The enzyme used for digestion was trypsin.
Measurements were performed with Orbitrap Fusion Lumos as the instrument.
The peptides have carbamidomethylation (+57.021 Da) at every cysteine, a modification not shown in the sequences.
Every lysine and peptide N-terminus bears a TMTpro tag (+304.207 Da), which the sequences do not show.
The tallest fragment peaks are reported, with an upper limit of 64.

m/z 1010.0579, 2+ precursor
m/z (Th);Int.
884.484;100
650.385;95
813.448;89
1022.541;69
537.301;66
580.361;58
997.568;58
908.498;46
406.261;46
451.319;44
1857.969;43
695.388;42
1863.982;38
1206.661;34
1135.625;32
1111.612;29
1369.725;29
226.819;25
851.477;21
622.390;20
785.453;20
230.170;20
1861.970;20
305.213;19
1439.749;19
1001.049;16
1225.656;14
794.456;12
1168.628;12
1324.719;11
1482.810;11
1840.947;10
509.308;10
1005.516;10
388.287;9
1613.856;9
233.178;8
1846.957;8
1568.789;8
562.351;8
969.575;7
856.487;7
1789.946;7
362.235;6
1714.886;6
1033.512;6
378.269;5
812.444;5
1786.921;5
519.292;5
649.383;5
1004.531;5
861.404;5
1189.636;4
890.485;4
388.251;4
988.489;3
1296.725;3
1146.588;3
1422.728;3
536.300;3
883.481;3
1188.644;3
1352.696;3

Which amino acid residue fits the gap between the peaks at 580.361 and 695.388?
gap=115.027; residue=aspartate (D); residue mass=115.027

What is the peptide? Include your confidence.
TMLYAINGGVDEK, probability 99%

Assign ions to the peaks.
305.213: intact tag; 378.269: a1+; 406.261: b1+; 451.319: y1+; 509.308: a2+; 519.292: b2-H2O+; 537.301: b2+; 562.351: y2-H2O+; 580.361: y2+; 622.390: a3+; 650.385: b3+; 695.388: y3+; 785.453: a4+; 794.456: y4+; 813.448: b4+; 851.477: y5+; 856.487: a5+; 884.484: b5+; 890.485: y6-H2O+; 908.498: y6+; 969.575: a6+; 997.568: b6+; 1001.049: p-H2O++; 1004.531: y7-H2O+; 1005.516: y7-NH3+; 1022.541: y7+; 1111.612: b7+; 1135.625: y8+; 1168.628: b8+; 1188.644: y9-H2O+; 1189.636: y9-NH3+; 1206.661: y9+; 1225.656: b9+; 1296.725: a10+; 1324.719: b10+; 1352.696: y10-NH3+; 1369.725: y10+; 1422.728: b11-NH3+; 1439.749: b11+; 1482.810: y11+; 1568.789: b12+; 1613.856: y12+